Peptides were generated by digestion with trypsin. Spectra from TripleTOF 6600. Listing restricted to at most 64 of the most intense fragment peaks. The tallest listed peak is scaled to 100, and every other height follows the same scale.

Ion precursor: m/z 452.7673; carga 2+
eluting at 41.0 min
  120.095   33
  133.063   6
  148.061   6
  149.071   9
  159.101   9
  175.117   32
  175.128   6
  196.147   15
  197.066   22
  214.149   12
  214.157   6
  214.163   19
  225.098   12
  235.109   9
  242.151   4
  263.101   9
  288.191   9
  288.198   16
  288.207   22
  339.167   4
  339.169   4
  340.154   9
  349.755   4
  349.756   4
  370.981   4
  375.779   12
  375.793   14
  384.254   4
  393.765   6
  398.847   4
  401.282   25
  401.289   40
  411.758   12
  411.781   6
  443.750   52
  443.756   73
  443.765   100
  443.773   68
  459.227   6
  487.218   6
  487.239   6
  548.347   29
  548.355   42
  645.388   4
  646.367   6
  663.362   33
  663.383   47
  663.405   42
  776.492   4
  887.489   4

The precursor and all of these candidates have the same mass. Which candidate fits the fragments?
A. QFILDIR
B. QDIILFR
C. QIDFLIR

C, namely QIDFLIR. Ion types: b and y; matched: 3 for A, 3 for B and 7 for C.

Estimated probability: 99%
Assigned peaks: 175.117 = y1 | 214.157 = a2 | 242.151 = b2 | 288.207 = y2 | 339.167 = b3-H2O | 340.154 = b3-NH3 | 384.254 = y3-NH3 | 401.289 = y3 | 443.765 = prec-H2O(2+) | 487.218 = b4-NH3 | 548.355 = y4 | 645.388 = y5-H2O | 646.367 = y5-NH3 | 663.383 = y5 | 776.492 = y6